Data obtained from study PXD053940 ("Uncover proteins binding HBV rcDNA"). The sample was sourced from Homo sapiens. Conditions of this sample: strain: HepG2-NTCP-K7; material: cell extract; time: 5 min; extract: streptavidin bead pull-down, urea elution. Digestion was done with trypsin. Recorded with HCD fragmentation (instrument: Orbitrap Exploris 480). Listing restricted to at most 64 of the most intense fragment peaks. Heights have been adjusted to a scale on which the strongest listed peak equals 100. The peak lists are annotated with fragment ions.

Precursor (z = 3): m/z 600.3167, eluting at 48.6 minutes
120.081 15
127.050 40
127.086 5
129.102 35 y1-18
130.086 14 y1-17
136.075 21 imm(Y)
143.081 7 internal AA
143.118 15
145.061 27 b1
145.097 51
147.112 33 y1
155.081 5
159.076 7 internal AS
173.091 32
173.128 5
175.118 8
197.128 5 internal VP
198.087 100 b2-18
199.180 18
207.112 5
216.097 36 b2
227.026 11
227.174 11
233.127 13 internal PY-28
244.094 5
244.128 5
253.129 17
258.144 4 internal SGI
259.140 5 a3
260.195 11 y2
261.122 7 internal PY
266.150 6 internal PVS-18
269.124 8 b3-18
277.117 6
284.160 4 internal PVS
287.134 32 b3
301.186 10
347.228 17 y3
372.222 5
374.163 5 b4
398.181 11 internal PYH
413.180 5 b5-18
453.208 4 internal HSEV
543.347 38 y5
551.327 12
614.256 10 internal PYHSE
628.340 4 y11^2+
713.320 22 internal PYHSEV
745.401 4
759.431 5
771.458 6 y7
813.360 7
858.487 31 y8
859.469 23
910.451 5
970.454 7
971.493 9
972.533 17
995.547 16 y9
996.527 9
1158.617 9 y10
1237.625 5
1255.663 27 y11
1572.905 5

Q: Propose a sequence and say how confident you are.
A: [Carbamyl]-TAASGIPYHSEVPVSLK
Probability: 90%

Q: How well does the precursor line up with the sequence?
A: The deviation from the calculated m/z of 600.3160 is +1.2 ppm.

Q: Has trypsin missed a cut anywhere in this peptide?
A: None were missed.

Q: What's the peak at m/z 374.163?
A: The peak at m/z 374.163 is the ion b4, which here means the first 4 residues (TAAS), charge 1+.

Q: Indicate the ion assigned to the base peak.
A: m/z 198.087 is identified as b2-18, representing the first 2 residues (TA), charge 1+ after loss of water.